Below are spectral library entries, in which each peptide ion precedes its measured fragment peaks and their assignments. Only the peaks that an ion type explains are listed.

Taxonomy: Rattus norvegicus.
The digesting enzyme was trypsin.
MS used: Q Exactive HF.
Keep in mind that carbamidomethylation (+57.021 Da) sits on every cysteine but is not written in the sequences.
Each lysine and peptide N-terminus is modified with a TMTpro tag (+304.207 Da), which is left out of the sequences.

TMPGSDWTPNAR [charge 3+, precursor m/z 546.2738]
155.082[124] <internal-PG>
158.092[40] <y1-NH3>
159.092[689] <imm(W)>
175.119[153] <y1>
212.103[80] <internal-PN>
224.103[37] <internal-PGS-H2O>
229.130[120] <y4 2+>
242.114[63] <internal-PGS>
246.156[42] <y2>
283.140[45] <internal-PNA>
305.215[198] <intact tag>
343.173[43] <y3-NH3>
357.141[173] <internal-PGSD>
360.199[67] <y3>
378.267[49] <a1>
406.262[598] <b1>
440.225[156] <y4-NH3>
457.252[999] <y4>
509.308[158] <a2>
519.292[118] <b2-H2O>
537.303[871] <b2>
558.300[489] <y5>
691.376[165] <b4>
726.366[51] <y6-H2O>
744.379[463] <y6>
750.412[33] <a5>
778.409[59] <b5>
859.406[166] <y7>
875.425[60] <b6-H2O>
893.436[446] <b6>
946.438[96] <y8>
985.448[61] <y9-H2O>
1003.459[183] <y9>
1082.500[33] <y10-H2O>
1100.513[70] <y10>
Conf.: 99%

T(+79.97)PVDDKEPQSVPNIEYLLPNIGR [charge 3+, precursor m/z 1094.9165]
136.076[176] <imm(Y)>
175.119[163] <y1>
305.214[176] <intact tag>
556.319[305] <y5>
669.402[85] <y6>
699.400[57] <b4-H3PO4>
814.426[50] <b5-H3PO4>
933.977[54] <b11-H2O 2+>
945.551[137] <y8>
988.528[89] <internal-PVDDKE>
1074.594[131] <y9>
1375.768[140] <b7-H3PO4>
1381.739[60] <y12-NH3>
1398.771[999] <y12>
1399.256[110] <y22 2+>
1584.872[80] <y14>
1786.981[177] <b11-H3PO4>
1809.986[169] <y16>
2486.347[51] <y19>
2601.399[77] <y20>
Conf.: 99%

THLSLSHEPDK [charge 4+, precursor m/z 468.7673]
110.071[934] <imm(H)>
305.214[410] <intact tag>
451.320[999] <y1>
540.810[67] <b7 2+>
566.346[463] <y2>
605.336[771] <b8 2+>
645.388[124] <y3-H2O>
663.400[800] <y3>
925.543[108] <b6-H2O>
943.553[222] <b6>
1062.603[69] <b7-H2O>
Conf.: 99%

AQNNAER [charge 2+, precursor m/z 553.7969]
112.087[85] <imm(R-NH3)>
158.092[92] <y1-NH3>
175.119[425] <y1>
287.134[38] <y2-NH3>
305.214[62] <intact tag>
348.256[46] <a1>
375.197[34] <y3>
376.251[90] <b1>
472.215[33] <y4-NH3>
504.309[90] <b2>
545.283[23] <precursor-NH3 2+>
618.352[58] <b3>
731.341[38] <y6>
732.393[97] <b4>
786.401[74] <b5-NH3>
803.430[42] <b5>
1106.585[999] <precursor>
Conf.: 99%